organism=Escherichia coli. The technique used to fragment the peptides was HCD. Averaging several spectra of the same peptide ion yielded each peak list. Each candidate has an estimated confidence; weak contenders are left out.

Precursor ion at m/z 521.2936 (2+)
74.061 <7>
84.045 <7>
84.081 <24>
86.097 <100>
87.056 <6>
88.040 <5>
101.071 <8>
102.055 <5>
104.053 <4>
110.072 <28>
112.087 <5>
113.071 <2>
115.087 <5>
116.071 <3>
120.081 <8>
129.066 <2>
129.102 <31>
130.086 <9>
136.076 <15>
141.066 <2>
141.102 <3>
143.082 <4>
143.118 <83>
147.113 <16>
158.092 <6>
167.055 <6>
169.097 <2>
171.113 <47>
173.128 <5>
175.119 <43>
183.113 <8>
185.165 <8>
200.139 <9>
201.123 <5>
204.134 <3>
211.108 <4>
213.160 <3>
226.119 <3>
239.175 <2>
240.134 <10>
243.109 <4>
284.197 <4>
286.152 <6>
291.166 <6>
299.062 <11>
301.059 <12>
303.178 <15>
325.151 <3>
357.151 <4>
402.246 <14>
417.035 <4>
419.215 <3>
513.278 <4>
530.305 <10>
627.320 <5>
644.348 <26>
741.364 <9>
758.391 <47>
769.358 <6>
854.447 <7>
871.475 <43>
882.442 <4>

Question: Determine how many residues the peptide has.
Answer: 9 residues long.

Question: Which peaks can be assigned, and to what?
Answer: 84.045 immonium Q-NH3, 86.097 immonium L/I, 87.056 immonium N, 101.071 immonium Q, 112.087 immonium R-NH3, 143.118 a2, 158.092 y1-NH3, 171.113 b2, 175.119 y1, 185.165 VL-CO internal, 213.160 VL internal, 243.109 NQ internal, 284.197 b3, 286.152 y2-NH3, 303.178 y2, 357.151 NNQ internal, 402.246 y3, 513.278 y4-NH3, 530.305 y4, 627.320 y5-NH3, 644.348 y5, 741.364 y6-NH3, 758.391 y6, 854.447 y7-NH3, 871.475 y7

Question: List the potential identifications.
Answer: AVLNNQVQR, 0.99

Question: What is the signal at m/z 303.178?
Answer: At m/z 303.178 the ion is y2, which denotes the last 2 residues (QR), charge 1+.

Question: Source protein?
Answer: Sodium-potassium/proton antiporter ChaA (chaA, P31801), residues 278 to 286.